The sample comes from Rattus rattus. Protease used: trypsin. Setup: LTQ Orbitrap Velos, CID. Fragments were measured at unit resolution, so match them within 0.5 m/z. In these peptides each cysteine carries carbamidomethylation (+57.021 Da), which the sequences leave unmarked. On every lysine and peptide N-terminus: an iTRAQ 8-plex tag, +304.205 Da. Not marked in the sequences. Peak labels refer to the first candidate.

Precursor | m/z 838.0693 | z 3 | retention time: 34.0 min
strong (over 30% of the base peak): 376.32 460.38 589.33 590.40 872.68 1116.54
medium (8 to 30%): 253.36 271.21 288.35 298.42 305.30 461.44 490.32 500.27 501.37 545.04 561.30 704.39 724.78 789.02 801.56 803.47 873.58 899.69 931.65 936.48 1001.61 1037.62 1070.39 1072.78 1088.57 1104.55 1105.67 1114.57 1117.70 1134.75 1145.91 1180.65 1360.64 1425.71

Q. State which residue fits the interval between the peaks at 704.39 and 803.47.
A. The gap equals 99.08 and corresponds to valine (V), which has a residue mass of 99.07.

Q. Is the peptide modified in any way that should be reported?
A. Yes. Modification entry: oxidation on M4.

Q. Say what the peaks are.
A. y2 at 288.35 | y4 at 460.38 | y5 at 589.33 | y6 at 704.39 | y7 at 803.47 | y9 at 1088.57 | y9++ at 545.04 | y12++ at 724.78 | y13++ at 789.02 | b1 at 376.32 | b2 at 490.32 | b3 at 561.30 | b6 at 936.48 | b8 at 1180.65 | y2-NH3 at 271.21 | y4 isotope at 461.44 | y5 isotope at 590.40

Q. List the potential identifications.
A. ANAM(ox)LDEDEDERVDETALR [very likely, 90%]

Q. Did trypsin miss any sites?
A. 1 in total, after R12.

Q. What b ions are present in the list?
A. b1, b2, b3, b6 and b8.

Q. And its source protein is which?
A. Ubiquitin-associated domain-containing protein 1 (Ubac1, Q5XIR9, Rattus norvegicus), residues 180 to 198.

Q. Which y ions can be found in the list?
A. y2, y4, y5, y6, y7, y9, y12 and y13.